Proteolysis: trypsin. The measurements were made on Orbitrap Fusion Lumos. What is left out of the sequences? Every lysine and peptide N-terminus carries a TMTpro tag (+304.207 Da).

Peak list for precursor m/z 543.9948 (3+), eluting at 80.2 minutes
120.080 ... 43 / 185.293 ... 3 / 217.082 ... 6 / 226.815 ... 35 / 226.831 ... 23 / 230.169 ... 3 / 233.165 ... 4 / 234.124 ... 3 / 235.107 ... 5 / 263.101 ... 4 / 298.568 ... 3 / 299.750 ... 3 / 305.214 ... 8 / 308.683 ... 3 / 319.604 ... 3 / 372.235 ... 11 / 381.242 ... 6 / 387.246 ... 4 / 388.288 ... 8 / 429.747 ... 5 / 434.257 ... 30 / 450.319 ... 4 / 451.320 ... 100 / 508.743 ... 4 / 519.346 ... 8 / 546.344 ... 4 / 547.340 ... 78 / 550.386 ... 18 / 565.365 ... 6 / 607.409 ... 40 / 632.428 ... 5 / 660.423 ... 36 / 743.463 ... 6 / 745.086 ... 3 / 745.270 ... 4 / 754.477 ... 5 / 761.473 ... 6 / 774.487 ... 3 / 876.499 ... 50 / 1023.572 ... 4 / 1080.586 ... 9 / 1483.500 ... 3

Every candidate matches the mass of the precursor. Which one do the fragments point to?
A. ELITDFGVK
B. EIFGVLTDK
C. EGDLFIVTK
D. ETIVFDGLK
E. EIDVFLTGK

Result: A, ELITDFGVK.

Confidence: confident
Assigned peaks: 451.320 -> y1 | 547.340 -> b2 | 876.499 -> b5 | 120.080 -> imm(F) | 607.409 -> y3 | 660.423 -> b3 | 434.257 -> b1 | 550.386 -> y2 | 1080.586 -> b7 | 305.214 -> cleaved tag | 519.346 -> a2 | 217.082 -> int(TD) | 761.473 -> b4 | 743.463 -> b4-H2O | 235.107 -> int(DF-CO) | 754.477 -> y4 | 632.428 -> a3 | 1023.572 -> b6 | 263.101 -> int(DF)